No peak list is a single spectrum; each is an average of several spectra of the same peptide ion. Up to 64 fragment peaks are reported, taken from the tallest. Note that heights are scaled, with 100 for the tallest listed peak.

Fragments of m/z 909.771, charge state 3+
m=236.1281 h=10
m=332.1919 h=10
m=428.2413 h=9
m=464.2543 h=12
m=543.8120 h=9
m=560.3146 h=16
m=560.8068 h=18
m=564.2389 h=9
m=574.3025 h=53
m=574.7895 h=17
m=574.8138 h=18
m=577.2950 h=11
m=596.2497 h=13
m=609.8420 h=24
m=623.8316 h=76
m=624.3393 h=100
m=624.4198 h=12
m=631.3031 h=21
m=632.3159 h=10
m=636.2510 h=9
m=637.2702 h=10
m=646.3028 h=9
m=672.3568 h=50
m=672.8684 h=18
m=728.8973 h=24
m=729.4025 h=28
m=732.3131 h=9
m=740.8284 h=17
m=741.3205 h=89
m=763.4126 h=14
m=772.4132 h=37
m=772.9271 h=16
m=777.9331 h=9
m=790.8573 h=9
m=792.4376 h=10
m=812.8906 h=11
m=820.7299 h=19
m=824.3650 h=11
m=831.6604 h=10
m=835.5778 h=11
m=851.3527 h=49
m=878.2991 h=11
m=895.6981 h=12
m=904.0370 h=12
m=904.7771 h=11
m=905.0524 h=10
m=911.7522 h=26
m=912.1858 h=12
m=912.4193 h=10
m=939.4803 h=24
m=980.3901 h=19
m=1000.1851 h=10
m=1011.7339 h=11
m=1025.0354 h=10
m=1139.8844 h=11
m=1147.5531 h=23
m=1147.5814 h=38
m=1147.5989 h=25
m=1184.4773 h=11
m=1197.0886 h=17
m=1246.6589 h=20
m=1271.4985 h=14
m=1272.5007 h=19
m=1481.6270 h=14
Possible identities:
#1 VGYNPDK[+42.0106]IAFVPISGFEGDN[+0.9840]M[+15.9949]IER (0.55)
#2 [+42.0106]-VGYNPDKIAFVPISGFEGDN[+0.9840]M[+15.9949]IER (0.35)
Too few site-determining ions to place the modification firmly.
Assignments (best match):
m=236.1281 h=10 = n/a
m=332.1919 h=10 = internal-IAF
m=428.2413 h=9 = n/a
m=464.2543 h=12 = n/a
m=543.8120 h=9 = n/a
m=560.3146 h=16 = n/a
m=560.8068 h=18 = n/a
m=564.2389 h=9 = y9(2+)
m=574.3025 h=53 = b10(2+)
m=574.7895 h=17 = n/a
m=574.8138 h=18 = b10(2+)+i
m=577.2950 h=11 = n/a
m=596.2497 h=13 = n/a
m=609.8420 h=24 = n/a
m=623.8316 h=76 = b11(2+)
m=624.3393 h=100 = b11(2+)+i
m=624.4198 h=12 = n/a
m=631.3031 h=21 = internal-PISGFE
m=632.3159 h=10 = internal-PISGFE+i
m=636.2510 h=9 = y11(2+)
m=637.2702 h=10 = n/a
m=646.3028 h=9 = b6
m=672.3568 h=50 = b12(2+)
m=672.8684 h=18 = b12(2+)+i
m=728.8973 h=24 = b13(2+)
m=729.4025 h=28 = b13(2+)+i
m=732.3131 h=9 = y13-H2O(2+)
m=740.8284 h=17 = n/a
m=741.3205 h=89 = y13(2+)
m=763.4126 h=14 = b14-H2O(2+)
m=772.4132 h=37 = b14(2+)
m=772.9271 h=16 = b14(2+)+i
m=777.9331 h=9 = n/a
m=790.8573 h=9 = y14(2+)
m=792.4376 h=10 = b15-NH3(2+)
m=812.8906 h=11 = n/a
m=820.7299 h=19 = n/a
m=824.3650 h=11 = n/a
m=831.6604 h=10 = n/a
m=835.5778 h=11 = n/a
m=851.3527 h=49 = y7
m=878.2991 h=11 = n/a
m=895.6981 h=12 = n/a
m=904.0370 h=12 = n/a
m=904.7771 h=11 = n/a
m=905.0524 h=10 = n/a
m=911.7522 h=26 = n/a
m=912.1858 h=12 = n/a
m=912.4193 h=10 = b8-NH3
m=939.4803 h=24 = n/a
m=980.3901 h=19 = y8
m=1000.1851 h=10 = n/a
m=1011.7339 h=11 = n/a
m=1025.0354 h=10 = b19(2+)
m=1139.8844 h=11 = n/a
m=1147.5531 h=23 = y20(2+)
m=1147.5814 h=38 = b10
m=1147.5989 h=25 = n/a
m=1184.4773 h=11 = y10
m=1197.0886 h=17 = n/a
m=1246.6589 h=20 = b11
m=1271.4985 h=14 = y11
m=1272.5007 h=19 = y11+i
m=1481.6270 h=14 = y13

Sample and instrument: Organism: Zea mays. Fragmentation = CID.